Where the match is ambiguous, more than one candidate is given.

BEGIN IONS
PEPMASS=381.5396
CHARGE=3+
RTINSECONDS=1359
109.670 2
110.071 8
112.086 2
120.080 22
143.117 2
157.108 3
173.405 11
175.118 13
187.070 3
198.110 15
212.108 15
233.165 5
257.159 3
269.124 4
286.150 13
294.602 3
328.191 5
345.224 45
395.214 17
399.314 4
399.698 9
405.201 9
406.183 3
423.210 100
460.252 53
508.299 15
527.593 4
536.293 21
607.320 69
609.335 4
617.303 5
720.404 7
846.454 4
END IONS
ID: REHLFDAVR
Est. probability: 0.99
Alternatives: nothing close
Modifications: none; Molecular formula: C50H79N17O14; Theoretical neutral mass: 1141.5992 Da; Error: -2.0 ppm; Backbone bonds with an ion: 6 of 8; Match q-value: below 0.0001; Source protein: Isoprenyl transferase (FEAC_22620, A0A0D8FRS3); Position in protein: 216-224; Organism: Ferrimicrobium acidiphilum; Measured neutral mass: 1141.597 Da
Peak identities:
ion	m/z
y1	175.118
y3	345.224
y4	460.252
y5	607.320
y6	720.404
b2	286.150
b3	423.210
b3²⁺	212.108
b4	536.293
b6²⁺	399.698
y1-H2O	157.108
y2-NH3	257.159
b2-NH3	269.124
b3-H2O	405.201
b3-NH3	406.183
a3	395.214
a4	508.299
internal DA	187.070
imm. H	110.071
imm. R-NH3	112.086
imm. F	120.080

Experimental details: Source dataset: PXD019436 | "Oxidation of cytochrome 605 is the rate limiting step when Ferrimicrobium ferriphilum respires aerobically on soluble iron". Sample from Ferrimicrobium acidiphilum DSM 19497. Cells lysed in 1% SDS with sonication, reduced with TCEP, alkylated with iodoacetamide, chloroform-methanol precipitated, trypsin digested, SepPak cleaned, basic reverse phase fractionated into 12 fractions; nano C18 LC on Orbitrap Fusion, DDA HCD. Sample details: strain: DSM 19497; material: cells. The peptides come from proteins digested with trypsin. Which instrument and fragmentation? Orbitrap Fusion and HCD.